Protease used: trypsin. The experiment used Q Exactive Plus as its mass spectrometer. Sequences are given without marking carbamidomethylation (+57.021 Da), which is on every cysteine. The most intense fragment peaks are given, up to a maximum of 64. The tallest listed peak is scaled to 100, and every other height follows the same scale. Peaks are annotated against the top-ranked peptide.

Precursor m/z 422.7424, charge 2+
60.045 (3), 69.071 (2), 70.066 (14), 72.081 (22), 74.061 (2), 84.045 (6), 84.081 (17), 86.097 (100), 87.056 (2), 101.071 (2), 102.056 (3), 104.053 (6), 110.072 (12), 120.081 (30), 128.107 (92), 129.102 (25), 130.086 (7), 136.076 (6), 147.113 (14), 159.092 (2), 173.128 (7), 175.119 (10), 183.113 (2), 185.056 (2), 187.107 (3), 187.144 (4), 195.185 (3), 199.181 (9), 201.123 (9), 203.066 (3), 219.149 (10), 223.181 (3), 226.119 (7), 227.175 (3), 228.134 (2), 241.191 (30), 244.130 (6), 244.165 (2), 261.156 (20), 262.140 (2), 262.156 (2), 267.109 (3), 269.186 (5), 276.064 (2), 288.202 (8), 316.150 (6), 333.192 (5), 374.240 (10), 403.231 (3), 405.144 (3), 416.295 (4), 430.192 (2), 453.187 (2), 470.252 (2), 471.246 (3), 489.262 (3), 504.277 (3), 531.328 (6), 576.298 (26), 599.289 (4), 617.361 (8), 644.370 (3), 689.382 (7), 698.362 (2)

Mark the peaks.
Imm-L/I 86.097, a1+ 128.107, a2+ 241.191, y5+ 576.298, y1-H2O+ 129.102, y2+ 261.156, Imm-K-NH3 84.081, y1+ 147.113, y3+ 374.240, internal IS 201.123, y1-NH3+ 130.086, internal IS-CO 173.128, y6+ 689.382, internal ISD 316.150, y2-NH3+ 244.130, b2+ 269.186, y4+ 489.262, Imm-S 60.045, internal SD 203.066, b4+ 471.246, Imm-N 87.056, internal IS-H2O 183.113, internal SDIN 430.192, internal IN 228.134, internal SD-H2O 185.056

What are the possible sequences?
(ac)-LISDINK (highly likely, 90%)

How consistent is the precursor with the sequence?
The calculated value is m/z 422.7424, and the resulting error is +0.1 ppm.